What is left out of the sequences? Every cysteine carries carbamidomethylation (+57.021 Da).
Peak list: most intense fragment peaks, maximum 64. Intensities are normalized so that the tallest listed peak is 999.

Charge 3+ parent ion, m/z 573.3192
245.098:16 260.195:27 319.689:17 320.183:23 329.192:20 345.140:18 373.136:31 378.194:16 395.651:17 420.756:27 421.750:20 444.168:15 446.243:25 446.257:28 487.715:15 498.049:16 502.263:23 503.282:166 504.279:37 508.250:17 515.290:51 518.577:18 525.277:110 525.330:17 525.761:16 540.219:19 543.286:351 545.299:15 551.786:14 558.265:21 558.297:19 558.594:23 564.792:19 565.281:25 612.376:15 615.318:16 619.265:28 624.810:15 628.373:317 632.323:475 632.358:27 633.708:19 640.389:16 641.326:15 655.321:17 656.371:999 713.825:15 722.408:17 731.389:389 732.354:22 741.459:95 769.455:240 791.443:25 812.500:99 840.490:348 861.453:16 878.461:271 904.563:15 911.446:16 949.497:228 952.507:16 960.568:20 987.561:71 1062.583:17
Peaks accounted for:
  260.195 y2 +IK
  446.257 y4 +GE
  503.282 y5 +G
  632.323 y6 +E
  731.389 y7 +V
  878.461 y8 +F
  949.497 y9 +A
  1062.583 y10 +I
  543.286 b5
  656.371 b6 +I
  769.455 b7 +I
  840.490 b8 +A
  987.561 b9 +F
  525.277 b5-H2O
  515.290 a5
  628.373 a6
  741.459 a7
  812.500 a8
  373.136 internal EGGE
Possible sequences:
#1 RTTPSIIAFVEGGEIK (secure)
Modifications: none | Precursor mass error: -3.1 ppm | Intensity explained: 83% | Cleavages seen: 9 of 15 | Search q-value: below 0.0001 | Precursor neutral mass: 1716.936 Da

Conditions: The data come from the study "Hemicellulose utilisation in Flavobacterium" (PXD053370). Sample origin: Flavobacterium sp. F52. Sample details: material: whole cells; medium: minimal A medium with glucose. Cleavage enzyme: trypsin. The data come from Orbitrap Fusion.